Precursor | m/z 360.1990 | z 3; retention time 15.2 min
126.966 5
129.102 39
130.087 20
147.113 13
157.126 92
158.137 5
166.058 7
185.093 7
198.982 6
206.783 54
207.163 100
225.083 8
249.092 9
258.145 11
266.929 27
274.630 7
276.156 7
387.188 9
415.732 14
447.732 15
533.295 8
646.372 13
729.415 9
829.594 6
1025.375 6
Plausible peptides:
- AITM(ox)IKEEK 99%
Chemical formula: C46H83N11O16S
Calculated mass: 1077.5740 Da
Intensity explained: 32%
Cleavages seen: 5 of 8
From protein: Ketoisovalerate oxidoreductase subunit VorD (vorD, Q51800)
Residues: 97-105
Protein's organism: Pyrococcus furiosus
Order not fixed by the main ion series: A1-I2, T3-M4, K6-E7
Peak annotations: 147.113: y1, 276.156: y2, 533.295: y4, 646.372: y5, 447.732: y7++, 129.102: y1-H2O, 130.087: y1-NH3, 258.145: y2-H2O, 387.188: y3-H2O, 729.415: y6-CH4SO, 415.732: y7-CH4SO++

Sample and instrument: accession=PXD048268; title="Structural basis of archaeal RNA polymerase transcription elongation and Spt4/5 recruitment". The analysed material came from Pyrococcus furiosus. Recorded for this sample: strain: HisOnly; material: His-tag affinity eluate from cell lysate; genotype: plasmid expressing 6xHis-tag only; treatment: pulldown bait: His-tag only (control); time: 12 hours growth; medium: half-strength SME with yeast extract, peptone, pyruvate; setting: 95 °C, anaerobic. The sample was digested using trypsin. Source instrument: Q Exactive HF.